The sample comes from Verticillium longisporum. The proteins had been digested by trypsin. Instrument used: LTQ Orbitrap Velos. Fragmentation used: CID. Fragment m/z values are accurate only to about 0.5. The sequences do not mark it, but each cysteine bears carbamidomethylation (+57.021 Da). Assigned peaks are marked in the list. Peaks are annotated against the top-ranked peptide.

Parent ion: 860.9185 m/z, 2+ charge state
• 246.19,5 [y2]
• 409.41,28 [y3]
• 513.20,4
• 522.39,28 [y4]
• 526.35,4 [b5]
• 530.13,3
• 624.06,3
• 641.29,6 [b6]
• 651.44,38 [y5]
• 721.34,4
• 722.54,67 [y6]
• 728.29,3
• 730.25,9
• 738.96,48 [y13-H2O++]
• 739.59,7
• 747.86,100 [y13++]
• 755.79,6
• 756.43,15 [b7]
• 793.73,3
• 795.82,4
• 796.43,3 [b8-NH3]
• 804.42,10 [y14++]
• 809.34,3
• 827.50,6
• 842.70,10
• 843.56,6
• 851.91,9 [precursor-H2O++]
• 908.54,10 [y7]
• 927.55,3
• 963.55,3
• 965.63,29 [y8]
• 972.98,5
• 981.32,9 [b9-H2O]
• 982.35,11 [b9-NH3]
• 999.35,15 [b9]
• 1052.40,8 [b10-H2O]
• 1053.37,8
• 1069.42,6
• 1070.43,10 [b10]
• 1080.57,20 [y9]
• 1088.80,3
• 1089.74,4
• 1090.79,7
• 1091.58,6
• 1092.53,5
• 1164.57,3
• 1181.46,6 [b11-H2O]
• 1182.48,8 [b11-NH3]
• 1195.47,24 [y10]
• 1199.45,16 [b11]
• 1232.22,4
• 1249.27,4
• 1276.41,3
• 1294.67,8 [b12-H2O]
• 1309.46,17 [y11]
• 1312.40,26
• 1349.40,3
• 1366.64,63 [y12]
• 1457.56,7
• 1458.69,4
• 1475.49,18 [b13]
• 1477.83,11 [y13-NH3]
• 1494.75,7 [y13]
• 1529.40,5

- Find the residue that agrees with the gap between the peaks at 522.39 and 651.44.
  The gap amounts to 129.05; the matching residue is glutamate (E) at residue mass 129.04.

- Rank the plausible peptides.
  IIQGNDDGWAELYAR (high, 99%)

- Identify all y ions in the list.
  y2, y3, y4, y5, y6, y7, y8, y9, y10, y11, y12, y13 and y14.